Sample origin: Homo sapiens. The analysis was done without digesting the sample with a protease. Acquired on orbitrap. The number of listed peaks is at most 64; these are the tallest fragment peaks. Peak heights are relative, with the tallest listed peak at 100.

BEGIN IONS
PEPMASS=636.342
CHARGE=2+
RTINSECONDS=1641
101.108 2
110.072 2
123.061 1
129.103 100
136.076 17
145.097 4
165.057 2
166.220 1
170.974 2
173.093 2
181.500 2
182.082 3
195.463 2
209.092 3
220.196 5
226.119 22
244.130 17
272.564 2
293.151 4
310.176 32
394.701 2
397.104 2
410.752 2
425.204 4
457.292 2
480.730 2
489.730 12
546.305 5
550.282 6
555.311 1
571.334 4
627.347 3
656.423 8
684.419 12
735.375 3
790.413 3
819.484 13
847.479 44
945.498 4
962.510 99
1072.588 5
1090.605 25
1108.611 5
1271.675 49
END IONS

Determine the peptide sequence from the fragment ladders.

The neutral mass of the precursor (m/z 636.342, 2+) is 1270.669 Da.

y ions: C-terminus first, starting mass water plus a proton (19.018):
y1 182.082: +163.064 = Y
y2 310.176: +128.094 = K
y3 425.204: +115.028 = D
From the last y ion up to MH+: 846.47 = an unresolved gap

In the b series, reading runs from the N-terminus and begins at a proton (1.007):
b2 173.093: +172.086 = tentatively A + T, order unknown
b4 457.292: +284.199 = tentatively K + R, order unknown
b5 571.334: +114.042 = N
b6 684.419: +113.085 = L/I
b7 847.479: +163.060 = Y
b8 962.510: +115.031 = D
b9 1090.605: +128.095 = K
Whole peptide (MH+, less water) minus the last b ion: 163.06 = Y

Reading, N- to C-terminus: {172.086}{284.199}NLYDKY (unresolved stretches are given as masses). Any L could be I.

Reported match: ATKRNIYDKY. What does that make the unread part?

- AT: calculated 172.085, observed 172.086
- KR: calculated 284.196, observed 284.199
Its calculated mass is 1270.667 Da, and the precursor gives 1270.669.

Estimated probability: 99%
Peak annotations:
182.082  y1
310.176  y2
425.204  y3
173.093  b2
457.292  b4
571.334  b5
684.419  b6
847.479  b7
962.510  b8
1090.605  b9
293.151  y2-NH3
1072.588  b9-H2O
145.097  a2
656.423  a6
819.484  a7
1271.675  prec
244.130  int. DK
101.108  imm K
136.076  imm Y